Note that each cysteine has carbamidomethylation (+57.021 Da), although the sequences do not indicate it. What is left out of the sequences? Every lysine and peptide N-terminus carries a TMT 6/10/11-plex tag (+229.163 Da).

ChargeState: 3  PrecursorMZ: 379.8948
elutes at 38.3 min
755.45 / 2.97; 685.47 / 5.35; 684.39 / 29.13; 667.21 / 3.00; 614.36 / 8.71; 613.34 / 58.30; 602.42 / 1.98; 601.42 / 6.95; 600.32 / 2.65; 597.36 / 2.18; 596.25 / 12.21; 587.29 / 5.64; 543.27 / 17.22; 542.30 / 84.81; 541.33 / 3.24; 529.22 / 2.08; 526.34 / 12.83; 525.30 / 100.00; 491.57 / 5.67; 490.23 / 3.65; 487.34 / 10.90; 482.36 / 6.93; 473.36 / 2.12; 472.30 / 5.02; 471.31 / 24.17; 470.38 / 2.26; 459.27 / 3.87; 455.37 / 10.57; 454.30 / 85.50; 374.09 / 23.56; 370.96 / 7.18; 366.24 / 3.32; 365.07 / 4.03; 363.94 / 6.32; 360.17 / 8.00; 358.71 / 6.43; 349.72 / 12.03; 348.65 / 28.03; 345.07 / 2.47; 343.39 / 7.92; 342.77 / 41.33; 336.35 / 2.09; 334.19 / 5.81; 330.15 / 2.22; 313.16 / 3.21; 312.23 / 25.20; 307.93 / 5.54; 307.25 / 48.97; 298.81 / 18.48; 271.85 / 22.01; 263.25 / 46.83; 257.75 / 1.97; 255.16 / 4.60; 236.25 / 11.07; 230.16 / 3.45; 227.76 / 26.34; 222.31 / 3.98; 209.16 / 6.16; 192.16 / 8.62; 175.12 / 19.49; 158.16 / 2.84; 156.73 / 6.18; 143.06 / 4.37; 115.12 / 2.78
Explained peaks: 175.12 y1+ +R, 312.23 y2+ +H, 192.16 y3++ +A, 454.30 y4+ +A, 227.76 y4++, 525.30 y5+ +A, 263.25 y5++, 596.25 y6+ +A, 298.81 y6++, 471.31 b2+ +IQ, 236.25 b2++, 542.30 b3+ +A, 271.85 b3++, 613.34 b4+ +A, 307.25 b4++, 684.39 b5+ +A, 342.77 b5++, 755.45 b6+ +A, 482.36 b8++ +AH, 374.09 precursor-H2O+++, 455.37 y4+ M+1, 472.30 b2+ M+1, 526.34 y5+ M+1, 543.27 b3+ M+1, 597.36 y6+ M+1, 614.36 b4+ M+1, 685.47 b5+ M+1
Proposed sequence: IQAAAAAHR - almost certain
Formula: C46[13C]4H85N16[15N]O13 | Precursor mass error: +0.7 ppm | Cleavages seen: 7 of 8 | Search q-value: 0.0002 | From protein: Uncharacterized protein (PAPYR_3203, A0ABQ8UN09) | Order taken from the database: I1-Q2

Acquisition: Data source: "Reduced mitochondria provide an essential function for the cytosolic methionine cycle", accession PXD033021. Taxonomy: Paratrimastix pyriformis. Sample conditions: material: cells; tmt channels: differential centrifugation subcellular fractions (LOPIT). The digest was prepared with trypsin. MS instrument: Orbitrap Fusion | fragmentation: CID. Fragments were measured at unit resolution, so match them within 0.5 m/z.